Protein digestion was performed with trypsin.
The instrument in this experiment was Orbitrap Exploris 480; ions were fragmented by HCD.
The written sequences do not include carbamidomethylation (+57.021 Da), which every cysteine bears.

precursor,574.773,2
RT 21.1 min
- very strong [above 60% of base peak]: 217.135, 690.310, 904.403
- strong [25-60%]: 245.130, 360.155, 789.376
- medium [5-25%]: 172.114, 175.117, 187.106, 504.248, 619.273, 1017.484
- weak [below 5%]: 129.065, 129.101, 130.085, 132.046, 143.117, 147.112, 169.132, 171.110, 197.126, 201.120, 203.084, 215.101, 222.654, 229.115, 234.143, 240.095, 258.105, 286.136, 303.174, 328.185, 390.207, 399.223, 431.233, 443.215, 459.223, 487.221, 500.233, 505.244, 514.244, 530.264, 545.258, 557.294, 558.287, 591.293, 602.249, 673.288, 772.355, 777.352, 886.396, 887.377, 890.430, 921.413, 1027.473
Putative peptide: MLDVADNSGAR (0.99)
Modified residues: none; Formula: C45H77N15O18S; Calculated mass: 1147.5292 Da; Matched intensity: 88%; Cleavages seen: 9 of 10; Specificity: one end was not made by the enzyme; Stretches of unproven order: G9-A10
Assignments: y1 (175.117), y3 (303.174), y4 (390.207), y5 (504.248), y6 (619.273), y7 (690.310), y8 (789.376), y9 (904.403), y10 (1017.484), b2 (245.130), b3 (360.155), b4 (459.223), b5 (530.264), y5-NH3 (487.221), y6-NH3 (602.249), y7-NH3 (673.288), y8-NH3 (772.355), y9-H2O (886.396), y9-NH3 (887.377), a2 (217.135), GA internal (129.065), VA-CO internal (143.117), VA internal (171.110), DV-CO internal (187.106), LD-CO internal (201.120), DV internal (215.101), LD internal (229.115), DVA internal (286.136), LDV internal (328.185), LDVA internal (399.223)